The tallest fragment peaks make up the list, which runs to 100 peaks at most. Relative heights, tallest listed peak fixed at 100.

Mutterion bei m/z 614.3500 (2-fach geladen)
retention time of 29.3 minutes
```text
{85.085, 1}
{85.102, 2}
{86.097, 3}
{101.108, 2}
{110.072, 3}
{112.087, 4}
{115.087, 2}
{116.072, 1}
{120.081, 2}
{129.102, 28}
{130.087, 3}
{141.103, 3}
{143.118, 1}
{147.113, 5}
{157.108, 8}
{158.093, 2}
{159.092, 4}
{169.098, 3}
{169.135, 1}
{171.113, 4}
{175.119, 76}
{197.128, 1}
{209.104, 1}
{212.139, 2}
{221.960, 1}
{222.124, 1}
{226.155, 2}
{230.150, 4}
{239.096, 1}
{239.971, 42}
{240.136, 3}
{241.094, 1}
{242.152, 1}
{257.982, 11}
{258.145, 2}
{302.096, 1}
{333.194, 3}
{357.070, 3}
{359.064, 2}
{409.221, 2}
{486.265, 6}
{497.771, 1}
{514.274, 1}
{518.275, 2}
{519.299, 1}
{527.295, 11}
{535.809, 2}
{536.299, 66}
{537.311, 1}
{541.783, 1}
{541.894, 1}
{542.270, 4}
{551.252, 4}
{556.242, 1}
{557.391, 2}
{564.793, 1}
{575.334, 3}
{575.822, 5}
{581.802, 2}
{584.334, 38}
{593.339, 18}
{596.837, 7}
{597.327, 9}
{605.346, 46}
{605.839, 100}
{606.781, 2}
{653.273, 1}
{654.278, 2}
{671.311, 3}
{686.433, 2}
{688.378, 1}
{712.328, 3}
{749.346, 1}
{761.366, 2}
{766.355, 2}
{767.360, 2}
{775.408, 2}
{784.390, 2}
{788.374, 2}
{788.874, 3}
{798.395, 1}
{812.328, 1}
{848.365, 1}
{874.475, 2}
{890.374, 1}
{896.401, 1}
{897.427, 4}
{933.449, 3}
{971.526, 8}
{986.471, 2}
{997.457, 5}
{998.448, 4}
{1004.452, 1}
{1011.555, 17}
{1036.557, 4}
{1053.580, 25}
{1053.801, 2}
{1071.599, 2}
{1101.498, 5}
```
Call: RQQEEILRR (very likely, 90%)
Modifications: none
Chemical formula: C50H90N20O16
Error: +0.9 ppm
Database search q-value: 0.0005
Neutral mass: 1226.685 Da
Ion assignments: 175.12: y1, 557.39: y4, 686.43: y5, 1071.60: y8, 536.30: y8^2, 542.27: b4, 671.31: b5, 784.39: b6, 1053.58: b8, 527.30: b8^2, 157.11: y1-H2O, 158.09: y1-NH3, 654.28: b5-NH3, 1036.56: b8-NH3, 514.27: a4, 605.35: p-H2O^2, 605.84: p-NH3^2, 86.10: Imm-L/I, 112.09: Imm-R-NH3

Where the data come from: Organisms in this study: Homo sapiens and Mus musculus. The protein sample was treated with trypsin for digestion. Run on Q Exactive.